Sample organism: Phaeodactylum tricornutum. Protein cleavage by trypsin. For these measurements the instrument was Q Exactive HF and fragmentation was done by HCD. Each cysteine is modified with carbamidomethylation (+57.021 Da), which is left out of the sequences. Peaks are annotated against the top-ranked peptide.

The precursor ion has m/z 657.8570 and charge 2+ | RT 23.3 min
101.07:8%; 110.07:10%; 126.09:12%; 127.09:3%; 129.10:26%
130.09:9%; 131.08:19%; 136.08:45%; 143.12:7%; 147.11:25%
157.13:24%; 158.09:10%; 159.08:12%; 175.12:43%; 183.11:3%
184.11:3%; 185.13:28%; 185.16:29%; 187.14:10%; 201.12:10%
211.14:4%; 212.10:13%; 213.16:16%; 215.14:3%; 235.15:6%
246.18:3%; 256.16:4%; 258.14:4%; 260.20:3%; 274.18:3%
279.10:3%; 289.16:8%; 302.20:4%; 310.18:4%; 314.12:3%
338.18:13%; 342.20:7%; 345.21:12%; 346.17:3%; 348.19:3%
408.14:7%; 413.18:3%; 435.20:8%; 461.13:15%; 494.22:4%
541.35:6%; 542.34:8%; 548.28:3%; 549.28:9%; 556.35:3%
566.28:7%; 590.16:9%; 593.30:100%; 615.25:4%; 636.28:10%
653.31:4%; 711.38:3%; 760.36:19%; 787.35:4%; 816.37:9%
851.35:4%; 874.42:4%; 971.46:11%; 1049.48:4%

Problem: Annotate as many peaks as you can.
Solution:
m/z 147.11: y1+ +K
m/z 260.20: y2+ +I
m/z 711.38: y6+
m/z 213.16: b2+ +IV
m/z 342.20: b3+ +E
m/z 129.10: y1-H2O+
m/z 130.09: y1-NH3+
m/z 185.16: a2+
m/z 101.07: Imm-Q
m/z 110.07: Imm-H
m/z 136.08: Imm-Y

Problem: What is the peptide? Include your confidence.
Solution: IVEVYHDQAIK
Assignment confidence: near certain, 98%

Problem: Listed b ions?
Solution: b2 and b3.

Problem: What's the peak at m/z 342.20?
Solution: m/z 342.20 represents b3+, namely the first 3 residues (IVE), charge 1+.